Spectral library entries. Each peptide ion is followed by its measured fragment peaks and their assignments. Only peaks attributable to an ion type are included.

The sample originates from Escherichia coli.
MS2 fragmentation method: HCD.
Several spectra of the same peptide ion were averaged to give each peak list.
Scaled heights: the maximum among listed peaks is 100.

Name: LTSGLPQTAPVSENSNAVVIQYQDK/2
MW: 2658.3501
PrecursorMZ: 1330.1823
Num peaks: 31
226.12 36 internal PQ
262.14 8 y2
309.16 22 internal PQT-H2O
327.17 31 internal PQT
331.20 6 a4
341.18 12 b4-H2O
359.19 19 b4
372.19 6 y3-H2O
373.17 8 y3-NH3
390.20 11 y3
444.28 17 a5
454.27 11 b5-H2O
472.28 12 b5
553.26 30 y4
594.32 9 internal PQTAPV
664.29 12 y5-NH3
681.32 34 y5
794.40 39 y6
841.48 7 a9
869.47 13 b9
893.47 36 y7
992.54 11 y8
1094.54 8 y20^2
1264.65 8 y11
1378.69 13 y12
1594.77 22 y14
1773.87 11 y16-NH3
1790.89 100 y16
1861.93 21 y17
1962.97 14 y18
2188.09 25 y20
Conf.: 0.99